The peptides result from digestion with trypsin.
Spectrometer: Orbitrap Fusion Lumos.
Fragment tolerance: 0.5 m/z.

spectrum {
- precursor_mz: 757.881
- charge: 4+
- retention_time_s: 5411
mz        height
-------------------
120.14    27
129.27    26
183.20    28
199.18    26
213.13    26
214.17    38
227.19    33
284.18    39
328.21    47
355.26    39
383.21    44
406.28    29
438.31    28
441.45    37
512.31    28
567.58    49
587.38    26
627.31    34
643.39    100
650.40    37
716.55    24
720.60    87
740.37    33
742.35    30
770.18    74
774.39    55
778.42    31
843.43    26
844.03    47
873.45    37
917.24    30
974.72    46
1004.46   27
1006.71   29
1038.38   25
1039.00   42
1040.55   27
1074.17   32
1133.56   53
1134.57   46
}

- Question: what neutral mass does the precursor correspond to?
  With 1.00728 as the proton mass, (m/z − 1.00728) × 4 = 3027.495 Da.

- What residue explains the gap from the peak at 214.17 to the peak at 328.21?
  A residue mass of 114.04, that of asparagine (N), matches the observed gap of 114.04.

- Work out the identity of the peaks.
  438.31 y3; 650.40 y5; 778.42 y6; 1040.55 y8; 720.60 y13^2; 770.18 y14^2; 843.43 y15^2; 917.24 y16^2; 974.72 y17^2; 1039.00 y19^2; 1074.17 y20^2; 716.55 y20^3; 214.17 b2; 328.21 b3; 627.31 b6; 406.28 b8^2; 129.27 y1-H2O or y2-H2O^2; 740.37 b7 or y21^3; 120.14 immonium F

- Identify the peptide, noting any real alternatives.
  * VNNIGEIAAAGADM[Oxidation]FVAGSAIFDKPDYKK 99%